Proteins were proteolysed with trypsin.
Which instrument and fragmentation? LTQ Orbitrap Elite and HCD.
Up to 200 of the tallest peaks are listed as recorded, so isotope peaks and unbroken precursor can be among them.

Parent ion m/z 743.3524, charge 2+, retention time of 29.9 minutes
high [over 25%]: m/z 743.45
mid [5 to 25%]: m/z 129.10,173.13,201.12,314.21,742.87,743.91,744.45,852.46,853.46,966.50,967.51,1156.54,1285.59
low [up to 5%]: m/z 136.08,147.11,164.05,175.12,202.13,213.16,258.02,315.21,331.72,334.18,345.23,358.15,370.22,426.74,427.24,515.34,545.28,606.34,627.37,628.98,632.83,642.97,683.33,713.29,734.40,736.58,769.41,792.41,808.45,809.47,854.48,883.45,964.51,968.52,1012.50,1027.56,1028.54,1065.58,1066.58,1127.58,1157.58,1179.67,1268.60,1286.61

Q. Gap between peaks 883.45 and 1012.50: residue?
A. The observed gap, 129.05, agrees with the residue mass of glutamate (E), 129.04.

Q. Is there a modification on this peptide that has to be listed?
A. No modifications to list.

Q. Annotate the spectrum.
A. {"136.08": "imm(Y)", "173.13": "a2", "175.12": "y1", "201.12": "b2", "202.13": "b2 iso1", "345.23": "y3", "606.34": "y5", "769.41": "y6", "883.45": "y7", "1012.50": "y8", "1156.54": "y10", "1285.59": "y11"}

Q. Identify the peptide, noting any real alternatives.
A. TVEGSENYFNAVR, probability 99%

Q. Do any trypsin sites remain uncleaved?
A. Missed cleavages: none.